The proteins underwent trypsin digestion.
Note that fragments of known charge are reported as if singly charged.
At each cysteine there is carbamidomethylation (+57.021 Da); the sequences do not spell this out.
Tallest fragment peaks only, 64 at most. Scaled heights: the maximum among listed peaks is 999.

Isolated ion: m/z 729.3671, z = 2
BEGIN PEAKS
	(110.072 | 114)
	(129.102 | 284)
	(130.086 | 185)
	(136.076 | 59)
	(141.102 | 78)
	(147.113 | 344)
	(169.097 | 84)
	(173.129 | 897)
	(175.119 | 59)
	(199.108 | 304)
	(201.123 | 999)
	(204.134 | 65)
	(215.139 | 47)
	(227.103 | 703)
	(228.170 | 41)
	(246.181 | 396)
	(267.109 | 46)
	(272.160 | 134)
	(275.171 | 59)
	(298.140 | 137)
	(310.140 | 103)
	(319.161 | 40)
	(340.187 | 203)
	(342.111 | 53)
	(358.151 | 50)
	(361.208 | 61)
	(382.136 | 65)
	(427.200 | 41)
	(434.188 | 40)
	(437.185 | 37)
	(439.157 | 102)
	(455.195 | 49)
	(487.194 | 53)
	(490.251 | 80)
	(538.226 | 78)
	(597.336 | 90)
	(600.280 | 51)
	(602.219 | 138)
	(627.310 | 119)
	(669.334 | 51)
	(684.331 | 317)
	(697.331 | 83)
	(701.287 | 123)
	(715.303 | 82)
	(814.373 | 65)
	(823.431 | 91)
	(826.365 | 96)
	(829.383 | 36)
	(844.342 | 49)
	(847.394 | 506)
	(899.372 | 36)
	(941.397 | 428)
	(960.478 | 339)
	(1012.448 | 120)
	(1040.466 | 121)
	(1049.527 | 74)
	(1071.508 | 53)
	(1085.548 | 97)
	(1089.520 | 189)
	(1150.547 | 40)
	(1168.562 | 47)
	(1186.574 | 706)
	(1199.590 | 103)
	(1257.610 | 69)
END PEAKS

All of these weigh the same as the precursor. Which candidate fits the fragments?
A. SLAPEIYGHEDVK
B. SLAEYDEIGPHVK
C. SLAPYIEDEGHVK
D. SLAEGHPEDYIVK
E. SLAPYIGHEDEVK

Which one? A, SLAPEIYGHEDVK.

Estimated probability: 0.99
Peak annotations:
110.072	imm. H
129.102	y1-H2O
130.086	y1-NH3
136.076	imm. Y
141.102	internal AP-CO
147.113	y1
169.097	internal AP
173.129	a2
199.108	internal PE-CO
201.123	b2
227.103	internal PE
228.170	y2-H2O
246.181	y2
267.109	internal HE
272.160	b3
298.140	internal APE
340.187	internal PEI
358.151	internal YGH
361.208	y3
382.136	internal HED
439.157	internal GHED
487.194	internal YGHE
490.251	y4
627.310	y5
684.331	y6
697.331	internal PEIYGH
829.383	y7-H2O
847.394	y7
960.478	y8
1071.508	y9-H2O
1089.520	y9
1168.562	y10-H2O
1186.574	y10
1257.610	y11